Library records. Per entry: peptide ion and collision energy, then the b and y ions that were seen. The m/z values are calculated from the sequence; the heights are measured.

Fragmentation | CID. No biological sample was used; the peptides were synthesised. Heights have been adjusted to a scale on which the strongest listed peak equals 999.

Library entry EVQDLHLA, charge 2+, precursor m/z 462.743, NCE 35
203.139: 50 (y2)
227.145: 10 (y4^2)
229.118: 50 (b2)
340.198: 579 (y3)
348.687: 320 (y6^2)
357.177: 30 (b3)
398.222: 30 (y7^2)
418.219: 80 (b7^2)
453.282: 999 (y4)
472.204: 10 (b4)
568.309: 819 (y5)
585.288: 20 (b5)
696.367: 160 (y6)
722.347: 10 (b6)

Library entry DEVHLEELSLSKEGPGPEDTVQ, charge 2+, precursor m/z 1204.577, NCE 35
481.204: 130 (b4)
578.778: 40 (y11^2)
594.288: 240 (b5)
622.294: 30 (y12^2)
678.836: 10 (y13^2)
688.315: 80 (y6)
690.854: 10 (b12^2)
722.352: 10 (y14^2)
723.331: 280 (b6)
745.336: 30 (y7)
783.886: 30 (b14^2)
832.412: 10 (b15^2)
842.389: 380 (y8)
843.415: 160 (y16^2)
852.373: 519 (b7)
860.923: 20 (b16^2)
899.411: 529 (y9)
907.936: 10 (y17^2)
909.449: 60 (b17^2)
964.478: 20 (y18^2)
965.457: 999 (b8)
973.971: 190 (b18^2)
1028.453: 280 (y10)
1031.484: 539 (b19^2)
1033.008: 260 (y19^2)
1052.490: 390 (b9)
1082.008: 150 (b20^2)
1082.542: 360 (y20^2)
1131.542: 909 (b21^2)
1147.063: 979 (y21^2)
1156.548: 400 (y11)
1165.573: 250 (b10)
1243.580: 849 (y12)
1252.606: 320 (b11)
1356.664: 280 (y13)
1380.701: 250 (b12)
1443.696: 539 (y14)
1509.743: 410 (b13)
1556.780: 180 (y15)
1566.765: 400 (b14)
1663.817: 30 (b15)
1685.823: 140 (y16)
1720.839: 90 (b16)
1814.865: 160 (y17)
1817.892: 10 (b17)
1927.949: 90 (y18)
1946.934: 10 (b18)

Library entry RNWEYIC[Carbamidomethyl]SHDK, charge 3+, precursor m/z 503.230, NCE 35
147.113: 20 (y1)
229.119: 20 (b3^2)
243.619: 30 (y4^2)
262.140: 110 (y2)
271.151: 80 (b2)
293.640: 30 (b4^2)
323.634: 90 (y5^2)
375.172: 40 (b5^2)
380.176: 210 (y6^2)
399.199: 60 (y3)
431.714: 230 (b6^2)
457.231: 140 (b3)
461.708: 300 (y7^2)
486.231: 380 (y4)
526.229: 20 (y8^2)
555.245: 50 (b8^2)
586.273: 609 (b4)
619.269: 20 (y9^2)
623.775: 60 (b9^2)
646.261: 999 (y5)
676.290: 90 (y10^2)
681.288: 230 (b10^2)
749.337: 699 (b5)
759.345: 380 (y6)
862.421: 170 (b6)
922.409: 90 (y7)
1022.451: 30 (b7)

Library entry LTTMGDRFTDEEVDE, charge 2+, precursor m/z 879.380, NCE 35
263.087: 50 (y2)
362.156: 60 (y3)
491.198: 50 (y4)
569.763: 20 (b10^2)
619.276: 30 (b6)
620.241: 60 (y5)
627.760: 10 (y10^2)
634.285: 50 (b11^2)
698.806: 689 (b12^2)
721.791: 40 (y12^2)
735.268: 70 (y6)
748.340: 569 (b13^2)
772.315: 110 (y13^2)
775.377: 110 (b7)
805.854: 999 (b14^2)
822.838: 20 (y14^2)
836.316: 80 (y7)
922.445: 130 (b8)
983.384: 50 (y8)
1023.493: 220 (b9)
1138.520: 190 (b10)
1139.485: 110 (y9)
1254.512: 20 (y10)
1267.562: 270 (b11)
1311.534: 80 (y11)
1396.605: 310 (b12)
1442.574: 20 (y12)
1495.673: 280 (b13)
1543.622: 30 (y13)
1610.700: 10 (b14)

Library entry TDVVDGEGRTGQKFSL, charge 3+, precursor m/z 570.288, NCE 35
217.082: 80 (b2)
316.150: 120 (b3)
415.219: 50 (b4)
465.220: 10 (b9^2)
497.277: 80 (y9^2)
530.246: 40 (b5)
561.799: 10 (y10^2)
590.309: 220 (y11^2)
647.823: 400 (y12^2)
697.357: 999 (y13^2)
716.310: 10 (b7)
745.865: 40 (b14^2)
746.891: 929 (y14^2)
780.425: 20 (y7)
789.381: 40 (b15^2)
804.405: 70 (y15^2)